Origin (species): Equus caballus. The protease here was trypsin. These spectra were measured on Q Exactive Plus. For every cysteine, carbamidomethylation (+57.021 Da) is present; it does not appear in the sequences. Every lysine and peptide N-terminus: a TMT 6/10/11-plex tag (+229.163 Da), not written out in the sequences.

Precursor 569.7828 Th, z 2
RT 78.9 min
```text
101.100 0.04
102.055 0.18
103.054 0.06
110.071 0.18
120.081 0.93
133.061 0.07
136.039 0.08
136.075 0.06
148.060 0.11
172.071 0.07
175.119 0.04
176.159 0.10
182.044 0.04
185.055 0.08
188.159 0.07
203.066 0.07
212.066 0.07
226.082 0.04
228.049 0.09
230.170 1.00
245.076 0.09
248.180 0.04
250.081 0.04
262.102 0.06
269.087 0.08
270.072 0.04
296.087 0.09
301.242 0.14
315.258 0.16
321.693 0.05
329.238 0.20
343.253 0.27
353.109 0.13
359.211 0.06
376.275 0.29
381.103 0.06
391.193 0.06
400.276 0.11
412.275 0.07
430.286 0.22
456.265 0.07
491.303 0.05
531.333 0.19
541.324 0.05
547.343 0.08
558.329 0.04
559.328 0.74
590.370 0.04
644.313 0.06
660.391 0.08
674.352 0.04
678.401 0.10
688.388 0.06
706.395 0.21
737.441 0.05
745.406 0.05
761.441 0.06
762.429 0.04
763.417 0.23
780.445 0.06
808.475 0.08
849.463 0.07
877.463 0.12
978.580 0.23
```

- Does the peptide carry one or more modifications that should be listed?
  No, none to report.

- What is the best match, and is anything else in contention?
  ISEFGNNE (near certain)

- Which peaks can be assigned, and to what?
  148.060 (y1) | 262.102 (y2) | 343.253 (b1) | 430.286 (b2) | 559.328 (b3) | 706.395 (b4) | 763.417 (b5) | 877.463 (b6) | 245.076 (y2-NH3) | 412.275 (b2-H2O) | 688.388 (b4-H2O) | 745.406 (b5-H2O) | 315.258 (a1) | 531.333 (a3) | 678.401 (a4) | 849.463 (a6) | 172.071 (internal GN) | 102.055 (imm. E) | 120.081 (imm. F) | 230.170 (cleaved tag)

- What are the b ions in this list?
  b1, b2, b3, b4, b5 and b6.

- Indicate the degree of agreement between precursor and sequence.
  By calculation the m/z is 569.7825, which means an error of +0.5 ppm.